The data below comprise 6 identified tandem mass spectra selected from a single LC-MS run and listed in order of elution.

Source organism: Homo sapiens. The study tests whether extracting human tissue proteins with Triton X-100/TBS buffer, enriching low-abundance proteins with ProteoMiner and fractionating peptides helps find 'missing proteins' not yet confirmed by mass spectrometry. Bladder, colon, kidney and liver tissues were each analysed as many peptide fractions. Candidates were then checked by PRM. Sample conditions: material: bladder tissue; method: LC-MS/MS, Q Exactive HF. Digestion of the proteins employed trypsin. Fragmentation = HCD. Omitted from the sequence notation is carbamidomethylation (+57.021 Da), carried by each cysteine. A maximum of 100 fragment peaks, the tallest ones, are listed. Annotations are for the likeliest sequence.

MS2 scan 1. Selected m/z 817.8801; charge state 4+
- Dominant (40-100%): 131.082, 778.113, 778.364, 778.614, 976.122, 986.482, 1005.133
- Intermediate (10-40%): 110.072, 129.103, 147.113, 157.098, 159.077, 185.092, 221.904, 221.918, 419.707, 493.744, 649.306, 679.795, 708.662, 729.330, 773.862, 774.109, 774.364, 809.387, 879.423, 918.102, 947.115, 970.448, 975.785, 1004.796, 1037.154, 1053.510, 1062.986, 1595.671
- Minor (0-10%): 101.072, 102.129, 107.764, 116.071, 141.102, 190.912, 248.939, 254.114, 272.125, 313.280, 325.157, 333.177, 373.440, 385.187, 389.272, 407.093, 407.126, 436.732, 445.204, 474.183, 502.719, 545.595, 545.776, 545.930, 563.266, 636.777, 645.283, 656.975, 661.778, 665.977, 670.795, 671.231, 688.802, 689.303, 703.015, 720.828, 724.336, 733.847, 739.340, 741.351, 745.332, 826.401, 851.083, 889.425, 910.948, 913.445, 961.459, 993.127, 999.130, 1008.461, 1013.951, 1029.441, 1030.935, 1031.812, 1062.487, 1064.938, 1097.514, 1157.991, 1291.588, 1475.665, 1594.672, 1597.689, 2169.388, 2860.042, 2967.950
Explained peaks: 147.113 is y1 +K | 333.177 is y3 +GE | 563.266 is y5 +TE | 889.425 is y8 +PQT | 986.482 is y9 +P | 493.744 is y9 2+ | 733.847 is y14 2+ | 545.595 is y16 3+ +PA | 910.948 is y18 2+ +SV | 961.459 is y19 2+ +T | 1053.510 is y21 2+ +PS | 879.423 is y26 3+ | 975.785 is y29 3+ +SSD | 1004.796 is y30 3+ +S | 1037.154 is y31 3+ +P | 778.113 is y31 4+ | 159.077 is b2 +SA | 129.103 is y1-H2O | 774.364 is y7-H2O | 1097.514 is y10-NH3 | 809.387 is y16-NH3 2+ | 131.082 is a2 | 254.114 is int(PSS-H2O) | 272.125 is int(PSS) | 474.183 is int(PSSSD) | 101.072 is imm Q | 110.072 is imm H | 545.930 is y16 3+ isotope | 778.364 is y31 4+ isotope | 778.614 is y31 4+ 2nd isotope | 976.122 is y29 3+ isotope | 1005.133 is y30 3+ isotope
Top candidate: SAPSSSDSATRDPSTSVPASGAHQPPQTTEGEK at M+1
Chance of being right: 0.90
Mods: none; Share of listed intensity explained: 62%; Measured neutral mass: 3267.491 Da (M+1 peak); Stretches of unproven order: S1-A2, S5-D7, S8-D12, P13-S14, S16-V17, P18-A19, S20-Q24, P26-T28, T29-E30, G31-E32

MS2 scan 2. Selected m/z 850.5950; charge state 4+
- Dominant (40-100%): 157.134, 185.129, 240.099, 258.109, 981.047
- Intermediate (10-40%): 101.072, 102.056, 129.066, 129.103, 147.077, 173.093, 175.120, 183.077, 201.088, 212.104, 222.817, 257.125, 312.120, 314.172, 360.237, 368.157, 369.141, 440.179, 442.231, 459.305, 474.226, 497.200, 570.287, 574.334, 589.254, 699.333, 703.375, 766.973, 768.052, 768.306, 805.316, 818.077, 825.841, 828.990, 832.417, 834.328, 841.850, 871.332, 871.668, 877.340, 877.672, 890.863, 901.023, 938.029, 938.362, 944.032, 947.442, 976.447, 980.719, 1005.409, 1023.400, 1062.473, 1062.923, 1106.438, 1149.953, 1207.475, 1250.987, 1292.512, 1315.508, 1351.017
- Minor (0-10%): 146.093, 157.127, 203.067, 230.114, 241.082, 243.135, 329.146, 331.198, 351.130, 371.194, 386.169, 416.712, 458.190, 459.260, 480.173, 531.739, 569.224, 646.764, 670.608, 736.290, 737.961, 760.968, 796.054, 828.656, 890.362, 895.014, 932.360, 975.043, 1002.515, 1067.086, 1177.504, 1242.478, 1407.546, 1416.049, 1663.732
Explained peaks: 175.120 is y1 +R | 360.237 is y3 +GK | 459.305 is y4 +V | 574.334 is y5 +D | 703.375 is y6 +E | 832.417 is y7 +E | 416.712 is y7 2+ | 947.442 is y8 +D | 474.226 is y8 2+ | 1062.473 is y9 +D | 531.739 is y9 2+ | 1177.504 is y10 +D | 589.254 is y10 2+ | 646.764 is y11 2+ +D | 1407.546 is y12 +D | 825.841 is y14 2+ +KD | 890.362 is y15 2+ +E | 1005.409 is y17 2+ +TE | 670.608 is y17 3+ | 1062.923 is y18 2+ +D | 1106.438 is y19 2+ +S | 737.961 is y19 3+ | 1149.953 is y20 2+ +S | 766.973 is y20 3+ | 1207.475 is y21 2+ +D | 805.316 is y21 3+ | 1250.987 is y22 2+ +S | 834.328 is y22 3+ | 1315.508 is y23 2+ +E | 877.340 is y23 3+ | 1351.017 is y24 2+ +A | 901.023 is y24 3+ | 944.032 is y25 3+ +E | 185.129 is b2 +AL | 314.172 is b3 +E | 442.231 is b4 +Q | 570.287 is b5 +Q | 699.333 is b6 +E | 1242.478 is y22-NH3 2+ | 157.134 is a2 | 173.093 is int(EA-CO) | 183.077 is int(EA-H2O) | 201.088 is int(EA) | 203.067 is int(SD) | 230.114 is int(EQ-CO) | 240.099 is int(EQ-H2O) | 243.135 is int(LE) | 257.125 is int(QQ) | 258.109 is int(EQ) | 329.146 is int(QEA) | 368.157 is int(EQQ-H2O) | 371.194 is int(LEQ) | 386.169 is int(EQQ) | 458.190 is int(QEAE) | 101.072 is imm Q | 102.056 is imm E | 877.672 is y23 3+ isotope | 890.863 is y15 2+ isotope
Top candidate: ALEQQEAESDSSDTEEKDDDDDDEEDVGKR
Chance of being right: 0.99
Mods: none; Share of listed intensity explained: 70%; Measured neutral mass: 3398.351 Da; Stretches of unproven order: A1-L2, T14-E15, K17-D18, G28-K29

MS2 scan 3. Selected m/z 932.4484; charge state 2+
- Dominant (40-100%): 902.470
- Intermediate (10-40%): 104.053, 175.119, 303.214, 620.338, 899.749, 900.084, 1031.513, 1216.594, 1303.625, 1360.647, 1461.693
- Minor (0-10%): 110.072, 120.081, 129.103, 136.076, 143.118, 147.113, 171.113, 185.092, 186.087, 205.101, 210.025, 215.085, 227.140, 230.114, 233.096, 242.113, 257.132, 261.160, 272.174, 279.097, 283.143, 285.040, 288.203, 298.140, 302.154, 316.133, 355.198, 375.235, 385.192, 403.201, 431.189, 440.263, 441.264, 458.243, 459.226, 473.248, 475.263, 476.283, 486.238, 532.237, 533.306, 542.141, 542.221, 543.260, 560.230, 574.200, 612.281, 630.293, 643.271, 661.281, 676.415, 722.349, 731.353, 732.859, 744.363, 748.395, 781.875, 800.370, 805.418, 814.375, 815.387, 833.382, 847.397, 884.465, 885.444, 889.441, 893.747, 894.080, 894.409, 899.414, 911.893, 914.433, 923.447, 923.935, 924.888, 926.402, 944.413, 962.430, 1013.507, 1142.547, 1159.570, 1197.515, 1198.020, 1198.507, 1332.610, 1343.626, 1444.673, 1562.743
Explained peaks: 175.119 is y1 +R | 288.203 is y2 +L | 375.235 is y3 +S | 476.283 is y4 +T | 533.306 is y5 +G | 620.338 is y6 +S | 748.395 is y7 +Q | 805.418 is y8 +G | 902.470 is y9 +P | 1031.513 is y10 +E | 1159.570 is y11 +Q | 1216.594 is y12 +G | 1303.625 is y13 +S | 1360.647 is y14 +G | 1461.693 is y15 +T | 731.353 is y15 2+ | 1562.743 is y16 +T | 781.875 is y16 2+ | 847.397 is y17 2+ +M | 171.113 is b2 +GI | 302.154 is b3 +M | 403.201 is b4 +T | 833.382 is b9 | 962.430 is b10 +E | 884.465 is y9-H2O | 885.444 is y9-NH3 | 1013.507 is y10-H2O | 1142.547 is y11-NH3 | 1343.626 is y14-NH3 | 1444.673 is y15-NH3 | 722.349 is y15-H2O 2+ | 385.192 is b4-H2O | 486.238 is b5-H2O | 543.260 is b6-H2O | 630.293 is b7-H2O | 944.413 is b10-H2O | 143.118 is a2 | 923.447 is prec-H2O 2+ | 923.935 is prec-NH3 2+ | 186.087 is int(GQ) | 205.101 is int(MT-CO) | 215.085 is int(MT-H2O) | 233.096 is int(MT) | 283.143 is int(PGQ) | 104.053 is imm M
Top candidate: GIMTTGSGQEPGQSGTSLR
Chance of being right: 0.99
Mods: none; Share of listed intensity explained: 65%; Measured neutral mass: 1862.882 Da; Stretches of unproven order: G1-I2

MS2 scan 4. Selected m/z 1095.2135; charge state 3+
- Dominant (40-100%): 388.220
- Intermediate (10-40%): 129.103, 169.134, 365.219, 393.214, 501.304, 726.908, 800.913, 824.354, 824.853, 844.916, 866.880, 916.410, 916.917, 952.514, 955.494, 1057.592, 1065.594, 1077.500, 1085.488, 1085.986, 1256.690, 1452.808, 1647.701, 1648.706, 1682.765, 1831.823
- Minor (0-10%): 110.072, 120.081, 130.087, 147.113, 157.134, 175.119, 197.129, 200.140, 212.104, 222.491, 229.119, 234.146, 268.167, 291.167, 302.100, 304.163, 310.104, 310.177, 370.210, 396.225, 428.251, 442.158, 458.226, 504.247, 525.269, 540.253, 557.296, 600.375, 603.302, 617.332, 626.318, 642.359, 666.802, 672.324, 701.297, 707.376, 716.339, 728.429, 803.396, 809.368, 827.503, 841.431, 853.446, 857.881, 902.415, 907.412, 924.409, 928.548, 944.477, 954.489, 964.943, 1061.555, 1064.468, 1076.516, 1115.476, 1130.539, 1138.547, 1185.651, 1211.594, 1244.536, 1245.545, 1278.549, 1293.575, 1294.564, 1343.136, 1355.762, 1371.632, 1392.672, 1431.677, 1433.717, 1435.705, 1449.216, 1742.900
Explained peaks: 147.113 is y1 +K | 234.146 is y2 +S | 291.167 is y3 +G | 388.220 is y4 +P | 501.304 is y5 +I | 600.375 is y6 +V | 728.429 is y7 +Q | 827.503 is y8 +V | 928.548 is y9 +T | 1057.592 is y10 +E | 1185.651 is y11 +Q | 1256.690 is y12 +A | 1355.762 is y13 +V | 1452.808 is y14 +P | 726.908 is y14 2+ | 200.140 is b2 +AK | 428.251 is b4 +LD | 557.296 is b5 +E | 672.324 is b6 +D | 944.477 is b9 +SGK | 1130.539 is b11 +AD | 666.802 is b13 2+ +SD | 1431.677 is b14 +V | 716.339 is b14 2+ | 809.368 is b16 2+ +AD | 866.880 is b17 2+ +D | 1831.823 is b18 +V | 916.410 is b18 2+ | 964.943 is b19 2+ +P | 129.103 is y1-H2O | 130.087 is y1-NH3 | 370.210 is y4-H2O | 857.881 is b17-H2O 2+ | 907.412 is b18-H2O 2+ | 169.134 is int(VP-CO) | 197.129 is int(VP) | 229.119 is int(LD) | 268.167 is int(PVA) | 302.100 is int(ADD) | 396.225 is int(PVAQ) | 458.226 is int(QETV) | 525.269 is int(PVAQE) | 626.318 is int(PVAQET) | 916.917 is b18 2+ isotope
Top candidate: AKLDEDSGKADSDVADDVPVAQETVQVIPGSK
Chance of being right: 0.99
Mods: none; Share of listed intensity explained: 52%; Measured neutral mass: 3282.619 Da; Stretches of unproven order: A1-K2, L3-D4, S7-K9, A10-D11, S12-D13, A15-D16

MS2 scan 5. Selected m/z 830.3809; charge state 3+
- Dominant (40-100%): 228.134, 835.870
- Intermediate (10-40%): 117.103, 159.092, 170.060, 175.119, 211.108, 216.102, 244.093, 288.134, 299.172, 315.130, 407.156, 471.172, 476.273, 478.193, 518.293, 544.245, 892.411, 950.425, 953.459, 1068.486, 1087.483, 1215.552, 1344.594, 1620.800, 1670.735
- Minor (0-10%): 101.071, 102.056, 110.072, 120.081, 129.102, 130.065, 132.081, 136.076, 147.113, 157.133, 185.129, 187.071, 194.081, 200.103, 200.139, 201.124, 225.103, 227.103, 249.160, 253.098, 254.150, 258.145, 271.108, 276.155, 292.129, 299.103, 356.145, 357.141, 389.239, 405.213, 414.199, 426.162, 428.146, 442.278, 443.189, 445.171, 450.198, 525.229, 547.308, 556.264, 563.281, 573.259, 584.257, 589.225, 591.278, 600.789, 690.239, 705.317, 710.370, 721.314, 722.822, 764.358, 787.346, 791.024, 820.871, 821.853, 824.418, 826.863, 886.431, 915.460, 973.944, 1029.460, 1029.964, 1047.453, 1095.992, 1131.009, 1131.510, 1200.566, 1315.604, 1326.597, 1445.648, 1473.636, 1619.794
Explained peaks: 175.119 is y1 +R | 518.293 is y4 +TIE | 764.358 is y6 +MD | 950.425 is y8 +GE | 1087.483 is y9 +H | 544.245 is y9 2+ | 1200.566 is y10 +I | 600.789 is y10 2+ | 1315.604 is y11 +D | 722.822 is y12 2+ +E | 787.346 is y13 2+ +E | 1670.735 is y14 +P | 835.870 is y14 2+ | 892.411 is y15 2+ +I | 973.944 is y16 2+ +Y | 1131.009 is y19 2+ +ADQ | 228.134 is b2 +VQ | 299.172 is b3 +A | 414.199 is b4 +D | 705.317 is b6 +QY | 915.460 is b8 +IP | 826.863 is y14-H2O 2+ | 1029.460 is y17-NH3 2+ | 211.108 is b2-NH3 | 525.229 is b5-NH3 | 200.139 is a2 | 187.071 is int(AD) | 200.103 is int(QA) | 227.103 is int(PE) | 244.093 is int(DQ) | 292.129 is int(QY) | 315.130 is int(QAD) | 356.145 is int(PEE) | 405.213 is int(QYI) | 407.156 is int(DQY) | 443.189 is int(QADQ) | 471.172 is int(PEED) | 478.193 is int(ADQY) | 584.257 is int(PEEDI) | 721.314 is int(PEEDIH) | 101.071 is imm Q | 102.056 is imm E | 110.072 is imm H | 136.076 is imm Y | 1029.964 is y17-NH3 2+ isotope | 1131.510 is y19 2+ isotope
Top candidate: VQADQYIPEEDIHGEMDTIER at M+1
Chance of being right: 0.90
Mods: none; Share of listed intensity explained: 59%; Measured neutral mass: 2488.121 Da (M+1 peak); Stretches of unproven order: V1-Q2, G14-E15, M16-D17, T18-E20
Apparently also in the isolation window: WEEFDENYASLEK, charge 2, m/z 830.36; its peaks: 147.113 is y1 | 276.155 is y2 | 389.239 is y3 | 445.171 is b3 | 476.273 is y4 | 547.308 is y5 | 710.370 is y6 | 824.418 is y7 | 953.459 is y8 | 1068.486 is y9 | 1215.552 is y10 | 1344.594 is y11 | 1473.636 is y12

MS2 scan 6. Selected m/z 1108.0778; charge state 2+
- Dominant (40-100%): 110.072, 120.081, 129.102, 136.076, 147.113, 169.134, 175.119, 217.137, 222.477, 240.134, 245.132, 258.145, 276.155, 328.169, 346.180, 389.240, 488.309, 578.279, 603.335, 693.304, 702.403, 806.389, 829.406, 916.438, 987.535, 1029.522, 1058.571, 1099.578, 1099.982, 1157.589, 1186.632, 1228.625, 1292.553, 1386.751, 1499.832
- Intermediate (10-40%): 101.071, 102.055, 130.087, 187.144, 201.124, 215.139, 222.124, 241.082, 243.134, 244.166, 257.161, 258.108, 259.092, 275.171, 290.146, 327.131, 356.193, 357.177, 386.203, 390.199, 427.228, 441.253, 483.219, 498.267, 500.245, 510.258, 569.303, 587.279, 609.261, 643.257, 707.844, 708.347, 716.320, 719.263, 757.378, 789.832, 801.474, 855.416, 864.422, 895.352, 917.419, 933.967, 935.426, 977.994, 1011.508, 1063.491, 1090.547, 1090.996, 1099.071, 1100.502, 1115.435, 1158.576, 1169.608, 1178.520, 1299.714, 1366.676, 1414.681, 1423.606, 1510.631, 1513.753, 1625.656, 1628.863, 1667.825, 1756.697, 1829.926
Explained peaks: 147.113 is y1 +K | 276.155 is y2 +E | 389.240 is y3 +I | 488.309 is y4 +V | 603.335 is y5 +D | 702.403 is y6 +V | 801.474 is y7 +V | 987.535 is y9 +GE | 1058.571 is y10 +A | 1186.632 is y11 +Q | 1299.714 is y12 +L | 1386.751 is y13 +S | 1499.832 is y14 +L | 1628.863 is y15 +E | 257.161 is b2 +KQ | 386.203 is b3 +E | 500.245 is b4 +N | 587.279 is b5 +S | 716.320 is b6 +E | 829.406 is b7 +L | 916.438 is b8 +S | 1029.522 is b9 +L | 1157.589 is b10 +Q | 1228.625 is b11 +A | 1414.681 is b13 +GE | 707.844 is b13 2+ | 1513.753 is b14 +V | 757.378 is b14 2+ | 864.422 is b16 2+ +VD | 129.102 is y1-H2O | 130.087 is y1-NH3 | 258.145 is y2-H2O | 1169.608 is y11-NH3 | 240.134 is b2-NH3 | 483.219 is b4-NH3 | 1011.508 is b9-H2O | 855.416 is b16-H2O 2+ | 1099.071 is prec-H2O 2+ | 201.124 is int(LS) | 215.139 is int(EL-CO) | 243.134 is int(EL) | 258.108 is int(QE) | 357.177 is int(AGEV) | 101.071 is imm Q | 102.055 is imm E | 708.347 is b13 2+ isotope | 1099.578 is prec-H2O 2+ isotope
Top candidate: KQENSELSLQAGEVVDVIEK
Chance of being right: 0.99
Mods: none; Share of listed intensity explained: 51%; Measured neutral mass: 2214.141 Da; Stretches of unproven order: K1-Q2, G12-E13